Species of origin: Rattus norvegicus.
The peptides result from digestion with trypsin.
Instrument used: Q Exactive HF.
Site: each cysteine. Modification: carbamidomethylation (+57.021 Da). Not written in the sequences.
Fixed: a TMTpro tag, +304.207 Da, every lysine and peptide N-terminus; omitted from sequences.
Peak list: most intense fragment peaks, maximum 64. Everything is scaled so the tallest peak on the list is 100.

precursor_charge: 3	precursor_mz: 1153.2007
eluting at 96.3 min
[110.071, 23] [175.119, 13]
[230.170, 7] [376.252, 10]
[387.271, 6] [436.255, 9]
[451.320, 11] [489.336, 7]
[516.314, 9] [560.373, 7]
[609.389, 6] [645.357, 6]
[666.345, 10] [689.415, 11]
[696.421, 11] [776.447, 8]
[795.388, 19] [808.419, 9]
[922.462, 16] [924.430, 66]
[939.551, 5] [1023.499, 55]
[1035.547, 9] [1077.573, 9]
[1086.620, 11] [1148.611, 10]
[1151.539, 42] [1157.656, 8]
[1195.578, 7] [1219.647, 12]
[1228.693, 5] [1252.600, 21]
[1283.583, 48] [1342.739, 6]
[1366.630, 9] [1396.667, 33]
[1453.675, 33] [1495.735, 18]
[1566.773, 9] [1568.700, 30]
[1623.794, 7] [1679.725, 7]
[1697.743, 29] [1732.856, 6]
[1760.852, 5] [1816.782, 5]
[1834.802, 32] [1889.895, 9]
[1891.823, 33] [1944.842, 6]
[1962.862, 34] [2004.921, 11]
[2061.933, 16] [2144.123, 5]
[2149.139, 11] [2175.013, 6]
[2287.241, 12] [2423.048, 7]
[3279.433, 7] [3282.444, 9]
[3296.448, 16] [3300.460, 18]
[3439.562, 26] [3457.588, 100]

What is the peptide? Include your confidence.
1) MTEEEVEMLVAGHEDSNGCINYEELVR 99%

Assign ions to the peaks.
[(175.119, "y1+"), (387.271, "y3+"), (516.314, "y4+"), (645.357, "y5+"), (808.419, "y6+"), (922.462, "y7+"), (1035.547, "y8+"), (1195.578, "y9+"), (1252.600, "y10+"), (1366.630, "y11+"), (1453.675, "y12+"), (1568.700, "y13+"), (1697.743, "y14+"), (1834.802, "y15+"), (1891.823, "y16+"), (1962.862, "y17+"), (2061.933, "y18+"), (2175.013, "y19+"), (436.255, "b1+"), (666.345, "b3+"), (795.388, "b4+"), (924.430, "b5+"), (1023.499, "b6+"), (1283.583, "b8+"), (1396.667, "b9+"), (1495.735, "b10+"), (1566.773, "b11+"), (1623.794, "b12+"), (1760.852, "b13+"), (1889.895, "b14+"), (2004.921, "b15+"), (2423.048, "b19+"), (1679.725, "y14-H2O+"), (1816.782, "y15-H2O+"), (1944.842, "y17-H2O+"), (1732.856, "a13+"), (3457.588, "p+"), (110.071, "imm(H)")]

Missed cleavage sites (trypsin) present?
Missed sites: 0.